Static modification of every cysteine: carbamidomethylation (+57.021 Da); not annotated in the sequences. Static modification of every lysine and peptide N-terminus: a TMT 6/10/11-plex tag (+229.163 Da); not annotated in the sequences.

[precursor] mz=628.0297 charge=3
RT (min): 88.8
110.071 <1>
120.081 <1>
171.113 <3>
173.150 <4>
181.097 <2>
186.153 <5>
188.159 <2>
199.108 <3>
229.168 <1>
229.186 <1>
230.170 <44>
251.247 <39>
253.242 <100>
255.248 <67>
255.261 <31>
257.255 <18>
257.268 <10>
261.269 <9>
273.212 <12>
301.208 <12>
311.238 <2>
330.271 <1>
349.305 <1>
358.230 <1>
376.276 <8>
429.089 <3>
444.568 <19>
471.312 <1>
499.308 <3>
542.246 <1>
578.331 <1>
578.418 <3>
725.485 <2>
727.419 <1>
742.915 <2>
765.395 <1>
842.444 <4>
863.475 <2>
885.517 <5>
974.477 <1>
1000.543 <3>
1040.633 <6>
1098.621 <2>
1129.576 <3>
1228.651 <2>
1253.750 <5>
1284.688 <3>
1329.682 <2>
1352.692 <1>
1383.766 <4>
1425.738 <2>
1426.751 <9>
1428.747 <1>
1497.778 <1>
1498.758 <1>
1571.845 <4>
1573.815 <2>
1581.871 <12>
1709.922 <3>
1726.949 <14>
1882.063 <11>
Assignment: APTVEDCFKK
P(correct): 0.90
PTMs: only the fixed ones | Molecular formula: C76[13C]12H143N16[15N]3O23S | Bonds covered: 6 of 9 | Observed mass: 1881.067 Da | Order not shown by the fragments: V4-E5, C7-K9
Peaks accounted for: imm F 120.081, whole tag 230.170, a1 273.212, b1 301.208, y1 376.276, a3 471.312, b3 499.308, y5++ 578.331, b5 727.419, y8++ 742.915, b6 842.444, y4 1040.633, y7 1383.766, y9 1581.871, precursor 1882.063

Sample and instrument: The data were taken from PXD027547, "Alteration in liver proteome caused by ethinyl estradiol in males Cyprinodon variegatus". This one is from Cyprinodon variegatus. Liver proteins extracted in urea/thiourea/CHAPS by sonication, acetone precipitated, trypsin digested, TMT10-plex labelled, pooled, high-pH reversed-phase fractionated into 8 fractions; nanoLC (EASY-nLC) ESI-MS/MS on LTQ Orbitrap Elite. Sample details: run type: fraction series; material: liver; sex: male; TMT mix: 5 ethinyl estradiol 100 ng/L pools and 5 solvent control (DMSO) pools; time: 7 days exposure. The peptides come from proteins digested with trypsin. Analysis was carried out on LTQ Orbitrap Elite.